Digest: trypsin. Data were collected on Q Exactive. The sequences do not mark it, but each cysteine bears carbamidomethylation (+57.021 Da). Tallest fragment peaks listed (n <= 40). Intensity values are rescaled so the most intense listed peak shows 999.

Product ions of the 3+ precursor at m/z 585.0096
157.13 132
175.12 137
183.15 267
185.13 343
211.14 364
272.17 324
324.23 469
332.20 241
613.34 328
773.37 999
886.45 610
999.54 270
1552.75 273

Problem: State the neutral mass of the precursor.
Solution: Subtract 1.00728 from the m/z and multiply the result by 3: 1752.007 Da.

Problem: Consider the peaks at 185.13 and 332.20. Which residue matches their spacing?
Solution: The observed gap, 147.07, agrees with the residue mass of phenylalanine (F), 147.07.

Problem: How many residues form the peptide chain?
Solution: Residue count: 15.

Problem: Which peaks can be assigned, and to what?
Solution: y1 +R = 175.12, y2 +P = 272.17, y5 +NVQ = 613.34, y6 +C = 773.37, y7 +L = 886.45, y8 +L = 999.54, b2 +LA = 185.13, b3 +F = 332.20, a2 = 157.13, internal-PL-CO = 183.15, internal-PL = 211.14, internal-PLL = 324.23

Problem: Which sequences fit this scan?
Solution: LAFVPLLLLCNVQPR
P(correct): 0.99
Competing matches: none found

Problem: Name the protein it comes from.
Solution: Solute carrier family 29 member 1 (SLC29A1, F6PZI3), residues 448 to 462.

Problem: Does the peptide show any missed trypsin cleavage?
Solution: No missed cleavages.